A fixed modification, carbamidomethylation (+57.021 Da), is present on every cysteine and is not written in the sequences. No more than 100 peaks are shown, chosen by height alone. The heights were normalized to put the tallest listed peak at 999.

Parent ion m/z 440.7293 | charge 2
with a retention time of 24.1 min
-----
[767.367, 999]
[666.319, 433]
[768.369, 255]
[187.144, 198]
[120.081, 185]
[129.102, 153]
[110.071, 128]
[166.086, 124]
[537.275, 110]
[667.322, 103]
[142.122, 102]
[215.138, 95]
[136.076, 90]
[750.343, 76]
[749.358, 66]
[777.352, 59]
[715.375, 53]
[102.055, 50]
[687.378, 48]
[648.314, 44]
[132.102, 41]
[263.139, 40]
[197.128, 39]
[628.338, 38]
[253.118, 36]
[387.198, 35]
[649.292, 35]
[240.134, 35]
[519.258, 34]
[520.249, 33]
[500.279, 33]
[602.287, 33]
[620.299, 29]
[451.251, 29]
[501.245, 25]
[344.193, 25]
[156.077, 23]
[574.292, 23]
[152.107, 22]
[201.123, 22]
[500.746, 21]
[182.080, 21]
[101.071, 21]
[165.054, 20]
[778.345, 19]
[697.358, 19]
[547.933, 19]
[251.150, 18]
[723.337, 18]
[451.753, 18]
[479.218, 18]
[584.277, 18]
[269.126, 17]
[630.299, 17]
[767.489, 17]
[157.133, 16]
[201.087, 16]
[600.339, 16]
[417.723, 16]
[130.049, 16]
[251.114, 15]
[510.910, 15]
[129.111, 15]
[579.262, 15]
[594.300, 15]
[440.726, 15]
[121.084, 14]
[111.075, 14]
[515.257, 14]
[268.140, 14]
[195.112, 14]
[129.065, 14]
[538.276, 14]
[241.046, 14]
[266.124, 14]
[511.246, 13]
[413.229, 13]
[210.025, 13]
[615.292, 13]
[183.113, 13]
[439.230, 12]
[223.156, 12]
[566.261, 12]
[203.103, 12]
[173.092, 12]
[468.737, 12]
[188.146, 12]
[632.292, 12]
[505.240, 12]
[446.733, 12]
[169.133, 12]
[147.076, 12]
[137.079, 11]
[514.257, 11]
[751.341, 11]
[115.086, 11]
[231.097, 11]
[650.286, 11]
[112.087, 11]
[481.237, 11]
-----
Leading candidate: ITERQSF [high, 99%]
Modifications: none
Theoretical neutral mass: 879.4450 Da
Mass error: -1.1 ppm
Share of listed intensity explained: 66%
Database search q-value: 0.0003
Protein match: Sideroflexin-4 (SFXN4, Q6P4A7)
Species: Homo sapiens
Measured neutral mass: 879.444 Da
Stretches of unproven order: none
Peak annotations:
101.07	imm. Q
102.06	imm. E
112.09	imm. R-17
120.08	imm. F
121.08	imm. F 13C
166.09	y1
187.14	a2
188.15	a2 13C
197.13	b2-18
203.10	int(TE-28)
215.14	b2
231.10	int(TE)
253.12	y2
387.20	int(TER)
440.73	p(2+)
500.28	b4
515.26	int(TERQ)
520.25	y4-17
537.28	y4
538.28	y4 13C
628.34	b5
648.31	y5-18
649.29	y5-17
666.32	y5
667.32	y5 13C
687.38	a6
697.36	b6-18
715.38	b6
749.36	y6-18
750.34	y6-17
751.34	y6-17 13C
767.37	y6
768.37	y6 13C

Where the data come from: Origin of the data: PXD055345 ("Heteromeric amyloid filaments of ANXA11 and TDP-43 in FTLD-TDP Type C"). Sample organism: Homo sapiens. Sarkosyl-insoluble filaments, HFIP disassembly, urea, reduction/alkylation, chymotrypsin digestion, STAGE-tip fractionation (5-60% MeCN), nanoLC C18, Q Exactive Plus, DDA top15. Sample details: material: prefrontal cortex, sarkosyl-insoluble filament extract; clinical group: FTLD-TDP type C; extract: sarkosyl-insoluble, chymotrypsin digest; fraction: 1. The digestion used chymotrypsin. Data were collected with HCD fragmentation on Q Exactive Plus.